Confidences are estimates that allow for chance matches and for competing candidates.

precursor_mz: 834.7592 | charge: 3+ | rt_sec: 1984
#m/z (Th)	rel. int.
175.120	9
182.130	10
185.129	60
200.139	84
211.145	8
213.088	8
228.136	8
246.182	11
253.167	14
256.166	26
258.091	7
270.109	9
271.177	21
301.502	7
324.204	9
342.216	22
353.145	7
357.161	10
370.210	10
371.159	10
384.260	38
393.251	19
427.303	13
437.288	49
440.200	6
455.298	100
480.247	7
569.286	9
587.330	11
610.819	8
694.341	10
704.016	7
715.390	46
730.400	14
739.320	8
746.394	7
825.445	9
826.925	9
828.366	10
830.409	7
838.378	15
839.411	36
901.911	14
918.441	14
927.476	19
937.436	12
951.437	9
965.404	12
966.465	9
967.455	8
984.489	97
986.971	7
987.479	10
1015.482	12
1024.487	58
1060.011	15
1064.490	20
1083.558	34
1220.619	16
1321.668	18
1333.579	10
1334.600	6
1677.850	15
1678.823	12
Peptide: IAAKAPDGTPC[Carbamidomethyl]VTHVGPDGAGHFVK
Chance of being right: 99%
Modified residues: carbamidomethylation on C11; Formula: C110H172N32O33S; Error: +2.9 ppm; Share of listed intensity explained: 75%; Backbone bonds with an ion: 17 of 24; Organism: Streptomyces peucetius; Stretches of unproven order: I1-A2, P6-D7, G8-T9, P10-V12, G19-A20, V24-K25
Fragment annotation: 185.129 is b(2); 200.139 is AK internal; 213.088 is PD internal; 246.182 is y(2); 256.166 is b(3); 258.091 is PC[Carbamidomethyl] internal; 270.109 is PDG internal; 271.177 is AAK internal; 342.216 is AAKA internal; 357.161 is PC[Carbamidomethyl]V internal; 371.159 is PDGT internal; 384.260 is b(4); 393.251 is y(3); 427.303 is a(5); 437.288 is b(5)-H2O; 455.298 is b(5); 587.330 is y(5); 610.819 is y(12)++; 715.390 is y(7); 825.445 is b(9); 830.409 is y(8); 839.411 is y(16)++; 918.441 is y(18)++; 927.476 is y(9); 967.455 is y(10)-NH3; 984.489 is y(10); 986.971 is b(21)++; 987.479 is b(21)++ iso1; 1015.482 is y(20)-H2O++; 1024.487 is y(20)++; 1060.011 is y(21)++; 1083.558 is y(11); 1220.619 is y(12); 1321.668 is y(13)

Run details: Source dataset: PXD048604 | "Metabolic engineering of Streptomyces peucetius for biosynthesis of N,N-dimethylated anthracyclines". Species sampled: Streptomyces peucetius subsp. caesius. Biomass lysed in SDS buffer, chloroform-methanol precipitation, RapiGest, DTT/iodoacetamide, trypsin digestion, StageTip C18 desalting; nanoLC (HSS T3 C18) on Q Exactive HF, positive DDA, MaxQuant LFQ. Protease for the digest: trypsin. Instrument used: Q Exactive HF. Fragmentation used: HCD.